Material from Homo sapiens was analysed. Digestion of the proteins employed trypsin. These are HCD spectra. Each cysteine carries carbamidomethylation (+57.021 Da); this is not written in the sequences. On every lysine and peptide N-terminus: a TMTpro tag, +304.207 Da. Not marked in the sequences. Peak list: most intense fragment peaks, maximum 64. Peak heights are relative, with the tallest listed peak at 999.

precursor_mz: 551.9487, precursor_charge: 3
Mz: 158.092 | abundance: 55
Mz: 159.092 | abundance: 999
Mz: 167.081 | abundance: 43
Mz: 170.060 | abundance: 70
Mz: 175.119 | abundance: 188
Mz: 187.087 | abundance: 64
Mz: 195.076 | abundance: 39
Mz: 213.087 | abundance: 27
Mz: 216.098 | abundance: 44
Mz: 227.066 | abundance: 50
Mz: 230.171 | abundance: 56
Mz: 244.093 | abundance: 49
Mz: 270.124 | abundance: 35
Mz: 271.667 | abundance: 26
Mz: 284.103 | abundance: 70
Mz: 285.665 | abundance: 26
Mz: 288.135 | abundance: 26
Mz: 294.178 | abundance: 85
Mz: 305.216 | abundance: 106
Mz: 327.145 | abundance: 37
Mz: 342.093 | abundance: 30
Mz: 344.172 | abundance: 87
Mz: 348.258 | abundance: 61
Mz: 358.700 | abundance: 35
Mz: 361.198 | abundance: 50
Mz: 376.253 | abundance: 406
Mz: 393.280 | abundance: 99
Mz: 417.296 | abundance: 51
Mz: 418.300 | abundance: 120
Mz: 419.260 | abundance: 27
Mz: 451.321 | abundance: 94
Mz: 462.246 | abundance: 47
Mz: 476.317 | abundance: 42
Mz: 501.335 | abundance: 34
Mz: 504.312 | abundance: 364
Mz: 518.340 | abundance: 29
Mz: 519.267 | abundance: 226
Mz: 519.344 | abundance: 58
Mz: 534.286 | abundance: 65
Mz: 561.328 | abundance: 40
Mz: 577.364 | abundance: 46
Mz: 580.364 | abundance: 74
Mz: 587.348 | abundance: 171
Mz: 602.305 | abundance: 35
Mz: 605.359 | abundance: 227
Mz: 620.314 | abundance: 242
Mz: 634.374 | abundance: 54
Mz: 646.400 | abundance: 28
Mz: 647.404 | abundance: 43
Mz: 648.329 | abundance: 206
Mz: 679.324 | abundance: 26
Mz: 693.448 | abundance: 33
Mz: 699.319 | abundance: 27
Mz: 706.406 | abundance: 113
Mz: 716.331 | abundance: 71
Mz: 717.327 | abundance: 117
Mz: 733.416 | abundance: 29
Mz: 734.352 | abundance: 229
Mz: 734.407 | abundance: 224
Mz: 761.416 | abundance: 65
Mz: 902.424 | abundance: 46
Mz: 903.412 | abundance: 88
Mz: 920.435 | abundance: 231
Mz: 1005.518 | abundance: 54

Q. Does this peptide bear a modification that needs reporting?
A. Modifications to report: none.

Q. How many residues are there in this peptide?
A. 11 residues.

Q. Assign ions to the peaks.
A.
175.119 y1
361.198 y2
462.246 y3
519.267 y4
620.314 y5
734.352 y6
920.435 y7
376.253 b1
504.312 b2
605.359 b3
734.407 b4
158.092 y1-NH3
344.172 y2-NH3
602.305 y5-H2O
717.327 y6-NH3
902.424 y7-H2O
903.412 y7-NH3
587.348 b3-H2O
348.258 a1
476.317 a2
577.364 a3
706.406 a4
216.098 internal NT
270.124 internal TW-H2O
288.135 internal TW
159.092 imm. W
305.216 whole tag

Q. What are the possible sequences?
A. AQTEWNTGTWR (0.99)

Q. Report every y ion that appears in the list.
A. y1, y2, y3, y4, y5, y6 and y7.

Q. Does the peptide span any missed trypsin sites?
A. Count: 0.